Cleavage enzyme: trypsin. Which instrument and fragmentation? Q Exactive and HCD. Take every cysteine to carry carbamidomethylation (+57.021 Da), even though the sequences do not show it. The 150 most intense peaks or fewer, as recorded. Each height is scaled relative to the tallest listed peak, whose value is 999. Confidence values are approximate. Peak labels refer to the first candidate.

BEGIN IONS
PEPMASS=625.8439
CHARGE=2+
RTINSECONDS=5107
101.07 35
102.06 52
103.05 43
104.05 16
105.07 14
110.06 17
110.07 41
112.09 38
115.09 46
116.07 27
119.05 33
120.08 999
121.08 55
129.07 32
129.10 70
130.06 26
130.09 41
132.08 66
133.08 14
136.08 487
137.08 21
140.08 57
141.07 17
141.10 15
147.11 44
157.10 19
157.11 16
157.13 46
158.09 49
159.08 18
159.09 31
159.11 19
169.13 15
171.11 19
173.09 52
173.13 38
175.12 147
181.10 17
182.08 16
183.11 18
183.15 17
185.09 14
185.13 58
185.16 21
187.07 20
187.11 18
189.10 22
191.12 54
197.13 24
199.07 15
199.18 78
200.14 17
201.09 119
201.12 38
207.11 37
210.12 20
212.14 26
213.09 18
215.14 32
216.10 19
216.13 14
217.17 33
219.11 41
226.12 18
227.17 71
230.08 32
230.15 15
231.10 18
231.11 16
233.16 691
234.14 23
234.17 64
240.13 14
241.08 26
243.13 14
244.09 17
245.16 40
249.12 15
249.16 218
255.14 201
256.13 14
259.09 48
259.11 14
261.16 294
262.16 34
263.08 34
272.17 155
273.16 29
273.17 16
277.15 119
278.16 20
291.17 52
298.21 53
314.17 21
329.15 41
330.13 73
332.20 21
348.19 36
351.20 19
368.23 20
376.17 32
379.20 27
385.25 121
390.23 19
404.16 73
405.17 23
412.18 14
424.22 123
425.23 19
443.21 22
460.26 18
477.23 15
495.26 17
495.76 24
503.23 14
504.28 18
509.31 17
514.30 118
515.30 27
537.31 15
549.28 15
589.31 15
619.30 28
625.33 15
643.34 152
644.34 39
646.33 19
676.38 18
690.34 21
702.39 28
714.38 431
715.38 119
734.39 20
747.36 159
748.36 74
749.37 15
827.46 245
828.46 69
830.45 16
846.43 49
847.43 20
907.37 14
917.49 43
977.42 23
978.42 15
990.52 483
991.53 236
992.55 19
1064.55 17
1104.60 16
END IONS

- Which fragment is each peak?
  imm E = 102.06, imm R-NH3 = 112.09, imm F = 120.08, imm F isotope = 121.08, imm Y = 136.08, imm Y isotope = 137.08, y1-H2O = 157.11, LA-CO internal = 157.13, y1-NH3 = 158.09, AE-CO internal = 173.09, y1 = 175.12, LA internal = 185.13, AE internal = 201.09, EL-CO internal = 215.14, EE-CO internal = 231.10, a2 = 233.16, a2 isotope = 234.17, EE-H2O internal = 241.08, EL internal = 243.13, IY-CO internal = 249.16, y2-NH3 = 255.14, EE internal = 259.09, b2 = 261.16, b2 isotope = 262.16, y2 = 272.17, y2 isotope = 273.17, IY internal = 277.15, IY internal isotope = 278.16, LAE internal = 314.17, AEE internal = 330.13, YLA internal = 348.19, y3-NH3 = 368.23, y3 = 385.25, IYL internal = 390.23, b3 = 424.22, b3 isotope = 425.23, LAEE internal = 443.21, YLAE internal = 477.23, y8^2+ = 495.76, a4 = 509.31, y4 = 514.30, y4 isotope = 515.30, b4 = 537.31, y5 = 643.34, y5 isotope = 644.34, y6 = 714.38, y6 isotope = 715.38, y7 = 827.46, y7 isotope = 828.46, y8 = 990.52, y8 isotope = 991.53

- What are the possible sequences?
  FIYLAEELPR (prob. 99%)

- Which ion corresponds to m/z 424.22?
  At m/z 424.22: b3, corresponding to the first 3 residues (FIY), charge 1+.

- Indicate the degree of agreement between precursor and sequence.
  Computed m/z 625.8426, giving +2.1 ppm error.

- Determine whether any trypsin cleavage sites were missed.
  The peptide contains none.

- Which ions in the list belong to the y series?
  y1, y2, y3, y4, y5, y6, y7 and y8.